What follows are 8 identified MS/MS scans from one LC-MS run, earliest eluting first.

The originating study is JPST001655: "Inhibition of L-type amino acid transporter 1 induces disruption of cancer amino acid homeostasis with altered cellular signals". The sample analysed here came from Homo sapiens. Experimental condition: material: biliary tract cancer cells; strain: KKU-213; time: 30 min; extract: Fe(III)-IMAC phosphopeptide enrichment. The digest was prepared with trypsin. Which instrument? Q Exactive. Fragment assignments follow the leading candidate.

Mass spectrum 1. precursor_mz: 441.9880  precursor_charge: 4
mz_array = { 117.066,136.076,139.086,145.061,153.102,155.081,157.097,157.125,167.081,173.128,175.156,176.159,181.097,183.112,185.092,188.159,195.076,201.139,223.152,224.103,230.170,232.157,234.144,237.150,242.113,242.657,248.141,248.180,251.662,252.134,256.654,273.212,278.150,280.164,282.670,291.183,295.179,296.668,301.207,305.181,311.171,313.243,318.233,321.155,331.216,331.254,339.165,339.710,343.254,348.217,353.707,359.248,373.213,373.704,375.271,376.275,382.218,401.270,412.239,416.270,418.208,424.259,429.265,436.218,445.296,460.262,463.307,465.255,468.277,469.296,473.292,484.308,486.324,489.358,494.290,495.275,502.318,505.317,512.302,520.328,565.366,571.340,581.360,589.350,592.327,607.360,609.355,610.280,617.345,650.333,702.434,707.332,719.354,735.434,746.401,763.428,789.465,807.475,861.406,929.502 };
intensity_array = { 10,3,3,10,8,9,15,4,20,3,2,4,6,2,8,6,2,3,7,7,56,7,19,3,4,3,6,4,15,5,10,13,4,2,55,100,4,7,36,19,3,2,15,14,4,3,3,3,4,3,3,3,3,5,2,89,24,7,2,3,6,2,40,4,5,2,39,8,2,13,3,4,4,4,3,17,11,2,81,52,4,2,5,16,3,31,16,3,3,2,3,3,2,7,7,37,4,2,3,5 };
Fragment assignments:
376.275	y1
463.307	y2
232.157	y2++
520.328	y3
607.360	y4
807.475	y6
301.207	b1
429.265	b2
610.280	b3
707.332	b4
861.406	b6
359.248	y1-NH3
445.296	y2-H2O
223.152	y2-H2O++
502.318	y3-H2O
251.662	y3-H2O++
589.350	y4-H2O
295.179	y4-H2O++
702.434	y5-H2O
789.465	y6-H2O
412.239	b2-NH3
512.302	b3-H3PO4
609.355	b4-H3PO4
763.428	b6-H3PO4
273.212	a1
401.270	a2
117.066	internal SG-CO
145.061	internal SG
155.081	internal PG
157.097	internal PS-CO
167.081	internal PS-H2O
185.092	internal PS
224.103	internal GPS-H2O
242.113	internal GPS
252.134	internal PPG
339.165	internal PGPS
436.218	internal PPGPS
230.170	tag ion
Candidate: (+229.16)-AQT(+79.97)PPGPSLSGSK(+229.16)
Assignment confidence: 0.99
Other possibilities: none

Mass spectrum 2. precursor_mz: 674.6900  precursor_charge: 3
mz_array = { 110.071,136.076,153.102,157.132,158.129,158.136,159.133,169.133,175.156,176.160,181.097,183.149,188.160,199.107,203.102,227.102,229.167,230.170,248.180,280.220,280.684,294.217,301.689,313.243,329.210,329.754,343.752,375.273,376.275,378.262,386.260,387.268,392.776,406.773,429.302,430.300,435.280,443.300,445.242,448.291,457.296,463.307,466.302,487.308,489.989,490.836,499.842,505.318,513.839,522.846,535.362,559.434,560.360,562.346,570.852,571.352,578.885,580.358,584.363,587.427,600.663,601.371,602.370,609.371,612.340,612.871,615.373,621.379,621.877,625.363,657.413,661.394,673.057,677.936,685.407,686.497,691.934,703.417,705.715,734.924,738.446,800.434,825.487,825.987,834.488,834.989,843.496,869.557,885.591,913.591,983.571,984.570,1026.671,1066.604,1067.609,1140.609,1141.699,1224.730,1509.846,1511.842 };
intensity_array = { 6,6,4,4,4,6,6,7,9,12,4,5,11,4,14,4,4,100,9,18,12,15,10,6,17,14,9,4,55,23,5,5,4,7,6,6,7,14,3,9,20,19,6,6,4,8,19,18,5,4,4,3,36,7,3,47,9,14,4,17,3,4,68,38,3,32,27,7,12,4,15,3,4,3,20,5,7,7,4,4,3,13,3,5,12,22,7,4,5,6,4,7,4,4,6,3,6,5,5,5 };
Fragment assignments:
376.275	y1
505.318	y2
602.370	y3
301.689	y3++
587.427	b1
294.217	b1++
686.497	b2
343.752	b2++
487.308	y2-H2O
584.363	y3-H2O
685.407	y4-H3PO4
800.434	y5-H3PO4
378.262	b3-H3PO4++
406.773	b4-H3PO4++
913.591	b5-H3PO4
457.296	b5-H3PO4++
1026.671	b6-H3PO4
513.839	b6-H3PO4++
1141.699	b7-H3PO4
571.352	b7-H3PO4++
559.434	a1
230.170	tag ion
Candidate: (+229.16)-K(+229.16)VS(+79.97)GTLDT(+79.97)PEK(+229.16)
Assignment confidence: 0.95
Other possibilities: none

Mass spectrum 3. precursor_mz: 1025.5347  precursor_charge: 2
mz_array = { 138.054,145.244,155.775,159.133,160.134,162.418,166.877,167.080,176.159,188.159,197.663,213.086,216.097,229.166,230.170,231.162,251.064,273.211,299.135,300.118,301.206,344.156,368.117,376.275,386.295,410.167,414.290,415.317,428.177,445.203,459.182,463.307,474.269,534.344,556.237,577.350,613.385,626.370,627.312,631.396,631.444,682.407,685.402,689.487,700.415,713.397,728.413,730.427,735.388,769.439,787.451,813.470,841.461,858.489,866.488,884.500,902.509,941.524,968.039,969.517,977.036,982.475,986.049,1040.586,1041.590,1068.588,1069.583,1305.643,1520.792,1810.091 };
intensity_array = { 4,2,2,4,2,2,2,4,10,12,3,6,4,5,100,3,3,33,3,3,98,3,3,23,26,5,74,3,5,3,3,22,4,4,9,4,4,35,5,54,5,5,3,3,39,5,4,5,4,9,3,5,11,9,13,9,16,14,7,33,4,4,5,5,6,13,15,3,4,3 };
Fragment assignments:
376.275	y1
463.307	y2
534.344	y3
631.396	y4
982.475	y7
301.206	b1
414.290	b2
626.370	b4
713.397	b5
841.461	b6
969.517	b7
1068.588	b8
613.385	y4-H2O
700.415	y5-H3PO4
787.451	y6-H3PO4
884.500	y7-H3PO4
273.211	a1
386.295	a2
685.402	a5
813.470	a6
941.524	a7
1040.586	a8
213.086	internal PD
216.097	internal SQ
300.118	internal PDS
344.156	internal SQQ
428.177	internal PDSQ
459.182	internal DSQQ
556.237	internal PDSQQ
230.170	tag ion
1069.583	b8 13C
Candidate: (+229.16)-ALPDSQQVPSS(+79.97)PASK(+229.16)
Assignment confidence: 0.95
Other possibilities: (+229.16)-ALPDSQQVPS(+79.97)SPASK(+229.16) (0.05)

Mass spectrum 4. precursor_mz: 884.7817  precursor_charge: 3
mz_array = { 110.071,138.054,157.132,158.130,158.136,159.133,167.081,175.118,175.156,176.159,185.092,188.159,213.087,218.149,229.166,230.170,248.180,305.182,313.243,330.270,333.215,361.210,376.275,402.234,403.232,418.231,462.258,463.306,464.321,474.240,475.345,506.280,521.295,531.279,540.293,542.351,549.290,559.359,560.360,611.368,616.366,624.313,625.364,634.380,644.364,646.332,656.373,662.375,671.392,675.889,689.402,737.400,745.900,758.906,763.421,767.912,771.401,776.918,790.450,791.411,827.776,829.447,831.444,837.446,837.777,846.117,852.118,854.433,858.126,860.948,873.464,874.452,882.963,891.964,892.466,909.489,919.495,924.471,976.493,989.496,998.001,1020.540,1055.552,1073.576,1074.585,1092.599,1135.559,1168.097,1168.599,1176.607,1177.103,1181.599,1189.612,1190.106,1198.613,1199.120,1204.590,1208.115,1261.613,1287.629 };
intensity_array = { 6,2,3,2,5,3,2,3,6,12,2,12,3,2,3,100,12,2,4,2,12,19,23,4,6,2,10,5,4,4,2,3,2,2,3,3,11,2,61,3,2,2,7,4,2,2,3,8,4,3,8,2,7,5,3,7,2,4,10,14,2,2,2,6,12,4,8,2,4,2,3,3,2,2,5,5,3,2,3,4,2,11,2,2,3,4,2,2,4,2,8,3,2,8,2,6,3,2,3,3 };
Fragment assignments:
376.275	y1
463.306	y2
560.360	y3
689.402	y4
790.450	y5
919.495	y6
1020.540	y7
1135.559	y8
361.210	b1
462.258	b2
549.290	b3
662.375	b4
791.411	b5
892.466	b6
625.364	b7++
675.889	b8++
542.351	y3-H2O
671.392	y4-H2O
1204.590	y9-H3PO4
531.279	b3-H2O
644.364	b4-H2O
874.452	b6-H2O
767.912	b10-H3PO4++
882.963	b12-H3PO4++
998.001	b14-H3PO4++
333.215	a1
521.295	a3
634.380	a4
763.421	a5
852.118	p-H3PO4+++
167.081	internal PS-H2O
185.092	internal PS
230.170	tag ion
Candidate: (+229.16)-MTSLETK(+229.16)TS(+79.97)DTETEPSK(+229.16)
Assignment confidence: 0.95
Other possibilities: (+229.16)-MTSLETK(+229.16)T(+79.97)SDTETEPSK(+229.16) (0.05)

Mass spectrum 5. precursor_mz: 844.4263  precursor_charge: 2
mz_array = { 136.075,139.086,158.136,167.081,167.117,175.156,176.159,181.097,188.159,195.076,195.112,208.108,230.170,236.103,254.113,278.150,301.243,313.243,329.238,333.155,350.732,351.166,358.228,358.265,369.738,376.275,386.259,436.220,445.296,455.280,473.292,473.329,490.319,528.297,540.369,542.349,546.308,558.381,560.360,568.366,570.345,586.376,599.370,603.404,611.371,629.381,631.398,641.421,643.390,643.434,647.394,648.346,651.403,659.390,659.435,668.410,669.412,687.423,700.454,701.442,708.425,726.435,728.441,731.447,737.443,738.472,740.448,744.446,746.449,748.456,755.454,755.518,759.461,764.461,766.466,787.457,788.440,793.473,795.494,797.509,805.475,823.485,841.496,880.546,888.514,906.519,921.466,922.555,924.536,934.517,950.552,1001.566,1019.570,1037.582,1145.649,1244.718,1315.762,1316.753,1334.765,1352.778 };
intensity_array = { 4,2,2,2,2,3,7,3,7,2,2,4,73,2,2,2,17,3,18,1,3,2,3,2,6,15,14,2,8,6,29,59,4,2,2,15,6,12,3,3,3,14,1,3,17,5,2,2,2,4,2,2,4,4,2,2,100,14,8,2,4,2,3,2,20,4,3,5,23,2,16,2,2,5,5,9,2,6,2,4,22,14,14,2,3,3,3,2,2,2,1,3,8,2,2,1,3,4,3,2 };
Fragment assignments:
376.275	y1
473.329	y2
921.466	y6
329.238	b1
386.259	b2
473.292	b3
586.376	b4
542.349	y3-H3PO4
629.381	y4-H3PO4
726.435	y5-H3PO4
823.485	y6-H3PO4
455.280	b3-H2O
568.366	b4-H2O
669.412	b5-H3PO4
766.466	b6-H3PO4
950.552	b8-H3PO4
301.243	a1
358.265	a2
445.296	a3
558.381	a4
167.117	internal PP-CO
195.112	internal PP
230.170	tag ion
Candidate: (+229.16)-VGSLT(+79.97)PPSS(+79.97)PK(+229.16)
Assignment confidence: 0.90
Other possibilities: (+229.16)-VGSLT(+79.97)PPS(+79.97)SPK(+229.16) (0.10)

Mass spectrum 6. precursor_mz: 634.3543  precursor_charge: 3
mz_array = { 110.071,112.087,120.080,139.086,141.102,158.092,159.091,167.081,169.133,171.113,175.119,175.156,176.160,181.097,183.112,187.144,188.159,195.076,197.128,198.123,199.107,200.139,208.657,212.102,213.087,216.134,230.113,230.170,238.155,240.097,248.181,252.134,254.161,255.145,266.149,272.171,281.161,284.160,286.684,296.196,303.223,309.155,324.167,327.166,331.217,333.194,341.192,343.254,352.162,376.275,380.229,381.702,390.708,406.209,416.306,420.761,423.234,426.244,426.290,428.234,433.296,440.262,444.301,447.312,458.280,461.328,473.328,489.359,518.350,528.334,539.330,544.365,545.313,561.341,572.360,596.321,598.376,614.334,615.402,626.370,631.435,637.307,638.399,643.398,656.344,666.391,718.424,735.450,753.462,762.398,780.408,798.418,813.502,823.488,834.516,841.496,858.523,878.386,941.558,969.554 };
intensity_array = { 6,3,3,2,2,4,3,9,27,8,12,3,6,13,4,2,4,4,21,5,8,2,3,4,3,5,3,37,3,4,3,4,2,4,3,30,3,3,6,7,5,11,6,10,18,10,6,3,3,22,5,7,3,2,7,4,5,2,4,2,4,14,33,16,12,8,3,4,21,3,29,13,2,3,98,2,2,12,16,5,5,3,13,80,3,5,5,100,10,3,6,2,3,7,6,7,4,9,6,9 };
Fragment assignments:
175.119	y1
272.171	y2
637.307	y5
331.217	b1
444.301	b2
572.360	b3
643.398	b4
841.496	b6
969.554	b7
158.092	y1-NH3
254.161	y2-H2O
255.145	y2-NH3
341.192	y3-H3PO4
440.262	y4-H3PO4
539.330	y5-H3PO4
638.399	y6-H3PO4
735.450	y7-H3PO4
834.516	y8-H3PO4
656.344	y12-H2O++
426.290	b2-H2O
626.370	b4-NH3
823.488	b6-H2O
303.223	a1
416.306	a2
544.365	a3
615.402	a4
813.502	a6
941.558	a7
169.133	internal VP-CO
171.113	internal PT-CO
181.097	internal PT-H2O
197.128	internal VP
199.107	internal PT
212.102	internal TQ-H2O
230.113	internal TQ
296.196	internal VPV
309.155	internal PTQ-H2O
327.166	internal PTQ
112.087	imm R-NH3
230.170	tag ion
Candidate: (+229.16)-TIQAPTQVPVVVS(+79.97)PR
Assignment confidence: 0.99
Other possibilities: none

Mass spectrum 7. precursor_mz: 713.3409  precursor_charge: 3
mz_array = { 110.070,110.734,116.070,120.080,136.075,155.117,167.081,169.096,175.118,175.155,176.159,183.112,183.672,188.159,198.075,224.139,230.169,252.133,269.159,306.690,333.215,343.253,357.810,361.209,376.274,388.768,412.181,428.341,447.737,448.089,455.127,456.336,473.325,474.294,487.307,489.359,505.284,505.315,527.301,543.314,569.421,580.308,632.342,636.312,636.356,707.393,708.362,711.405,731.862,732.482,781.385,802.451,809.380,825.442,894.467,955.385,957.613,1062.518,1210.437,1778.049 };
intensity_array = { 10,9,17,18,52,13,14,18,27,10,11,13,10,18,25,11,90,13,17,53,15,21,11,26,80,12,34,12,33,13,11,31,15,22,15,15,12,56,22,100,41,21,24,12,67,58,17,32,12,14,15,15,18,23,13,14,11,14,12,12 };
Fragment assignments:
376.274	y1
505.315	y2
636.356	y3
707.393	y4
361.209	b1
474.294	b2
809.380	b5
487.307	y2-H2O
543.314	b3-H3PO4
711.405	b5-H3PO4
825.442	b6-H3PO4
333.215	a1
781.385	a5
230.169	tag ion
Candidate: (+229.16)-MLS(+79.97)PANS(+79.97)LDIAMEK(+229.16)
Assignment confidence: 0.99
Other possibilities: none

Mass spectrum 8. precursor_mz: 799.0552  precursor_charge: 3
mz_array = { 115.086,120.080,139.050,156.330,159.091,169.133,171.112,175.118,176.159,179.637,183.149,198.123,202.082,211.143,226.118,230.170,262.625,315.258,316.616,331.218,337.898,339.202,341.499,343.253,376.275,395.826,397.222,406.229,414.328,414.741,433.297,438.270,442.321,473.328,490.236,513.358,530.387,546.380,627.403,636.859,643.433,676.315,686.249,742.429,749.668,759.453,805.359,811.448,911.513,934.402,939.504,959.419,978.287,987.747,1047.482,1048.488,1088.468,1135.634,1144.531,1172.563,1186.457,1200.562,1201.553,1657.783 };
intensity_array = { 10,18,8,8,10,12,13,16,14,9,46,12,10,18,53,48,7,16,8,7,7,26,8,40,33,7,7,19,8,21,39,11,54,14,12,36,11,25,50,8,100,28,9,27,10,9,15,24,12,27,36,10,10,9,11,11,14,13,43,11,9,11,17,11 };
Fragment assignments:
175.118	y1
490.236	y4
676.315	y5
805.359	y6
934.402	y7
1047.482	y8
1144.531	y9
343.253	b1
442.321	b2
513.358	b3
627.403	b4
742.429	b5
811.448	b6-H3PO4
939.504	b7-H3PO4
315.258	a1
414.328	a2
159.091	imm W
230.170	tag ion
1048.488	y8 13C
Candidate: (+229.16)-LVANDS(+79.97)QLTPLEEWSNNR
Assignment confidence: 0.99
Other possibilities: none